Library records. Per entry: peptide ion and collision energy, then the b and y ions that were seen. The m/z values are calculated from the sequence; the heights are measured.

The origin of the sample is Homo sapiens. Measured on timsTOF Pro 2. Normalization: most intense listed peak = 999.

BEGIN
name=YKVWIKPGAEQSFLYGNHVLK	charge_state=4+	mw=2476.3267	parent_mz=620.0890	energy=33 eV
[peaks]
[415.7296, 999] y_7^2+,[667.3886, 738] y_6,
[830.4519, 450] y_7,[486.7869, 378] b_8^2+,
[496.3242, 360] y_4,[577.3133, 333] b_4,
[690.3973, 252] b_5,[391.2340, 234] b_3,
[292.1656, 198] b_2,[943.5359, 108] y_8,
[694.3721, 90] b_12^2+,[1090.6044, 90] y_9
END

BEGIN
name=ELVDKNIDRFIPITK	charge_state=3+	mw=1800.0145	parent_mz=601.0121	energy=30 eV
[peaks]
[730.4170, 999] y_12^2+,[458.2973, 925] y_4,
[248.1605, 573] y_2,[720.8959, 500] b_12^2+,
[571.3813, 491] y_5,[457.2293, 459] b_4,
[672.9036, 418] y_11^2+,[672.3695, 393] b_11^2+,
[495.2926, 336] y_8^2+,[718.4498, 328] y_6,
[777.4379, 311] b_13^2+,[437.7791, 279] y_7^2+,
[608.8561, 221] y_10^2+,[699.3672, 197] b_6,
[836.4932, 197] y_14^2+,[615.8275, 188] b_10^2+,
[1216.7048, 188] y_10,[243.1339, 172] b_2,
[1102.6619, 172] y_9,[779.9512, 106] y_13^2+,
[1343.7318, 98] b_11,[812.4512, 90] b_7,
[542.2933, 82] b_9^2+,[585.3243, 82] b_5,
[874.5509, 82] y_7
END

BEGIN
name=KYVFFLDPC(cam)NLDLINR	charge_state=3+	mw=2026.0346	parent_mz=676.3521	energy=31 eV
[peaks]
[557.7873, 999] y_9^2+,[630.3569, 788] y_5,
[913.4818, 769] b_7,[515.3300, 664] y_4,
[615.3008, 639] y_10^2+,[391.2340, 589] b_3,
[505.7709, 484] b_8^2+,[1114.5674, 453] y_9,
[685.3708, 416] b_5,[289.1619, 341] y_2,
[699.3497, 323] b_11^2+,[857.4839, 316] y_7,
[743.4410, 310] y_6,[756.8632, 292] b_12^2+,
[798.4549, 242] b_6,[1017.5146, 223] y_8,
[745.3770, 217] y_12^2+,[402.2459, 155] y_3,
[1284.6082, 130] b_10,[538.3024, 68] b_4,
[868.4454, 62] y_14^2+,[1170.5652, 62] b_9
END

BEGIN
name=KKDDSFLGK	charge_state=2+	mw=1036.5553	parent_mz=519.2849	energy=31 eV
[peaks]
[574.2831, 999] b_5,[551.3188, 927] y_5,
[781.3727, 734] y_7,[257.1972, 722] b_2,
[464.2867, 722] y_4,[317.2183, 614] y_3,
[487.2511, 614] b_4,[666.3457, 578] y_6,
[721.3515, 277] b_6,[891.4570, 253] b_8,
[834.4356, 180] b_7,[372.2242, 169] b_3,
[909.4677, 120] y_8
END

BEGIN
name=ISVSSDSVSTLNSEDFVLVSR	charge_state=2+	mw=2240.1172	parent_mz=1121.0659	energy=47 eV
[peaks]
[361.2194, 999] y_3,[573.3719, 893] y_5,
[589.2828, 802] b_6,[1565.8170, 711] y_14,
[862.4152, 681] b_9,[676.3148, 620] b_7,
[474.3035, 379] y_4,[1379.7166, 318] y_12,
[963.4630, 182] b_10,[1278.6688, 151] y_11,
[1466.7485, 151] y_13
END

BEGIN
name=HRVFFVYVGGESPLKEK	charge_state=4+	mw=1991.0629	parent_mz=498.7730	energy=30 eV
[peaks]
[472.7560, 999] y_9^2+,[351.2133, 698] y_6^2+,
[701.4192, 679] y_6,[344.1899, 547] b_5^2+,
[687.3726, 481] b_5,[540.3041, 377] b_4,
[949.5043, 377] b_7,[404.2504, 254] y_3,
[475.2558, 217] b_7^2+,[614.3872, 160] y_5,
[517.3344, 104] y_4
END

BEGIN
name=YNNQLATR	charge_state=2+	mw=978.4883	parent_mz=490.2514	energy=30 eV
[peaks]
[460.2878, 999] y_4,[702.3893, 878] y_6,
[347.2037, 835] y_3,[588.3464, 564] y_5,
[816.4323, 521] y_7,[278.1135, 335] b_2,
[276.1666, 207] y_2,[392.1565, 164] b_3
END

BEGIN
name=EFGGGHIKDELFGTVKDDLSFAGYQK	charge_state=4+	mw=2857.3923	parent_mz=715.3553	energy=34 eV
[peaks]
[566.2933, 999] y_5,[685.8512, 925] y_12^2+,
[1137.5863, 740] y_20^2+,[636.3170, 604] y_11^2+,
[800.3937, 506] y_7,[1016.9968, 506] y_18^2+,
[1143.5317, 506] y_10,[913.4778, 493] y_8,
[1028.5048, 493] y_9,[941.4476, 469] b_9,
[838.4199, 456] y_15^2+,[495.2562, 444] y_4,
[1183.5742, 333] b_11,[585.2416, 321] b_6,
[713.3617, 321] y_6,[973.4681, 308] b_18^2+,
[438.2347, 296] y_3,[959.4833, 296] y_17^2+,
[1271.6266, 284] y_11,[275.1714, 271] y_2,
[1370.6951, 271] y_12,[1073.5262, 259] b_20^2+,
[894.9620, 160] y_16^2+,[764.8857, 148] y_14^2+,
[1587.7802, 136] b_15,[1182.5790, 123] b_22^2+
END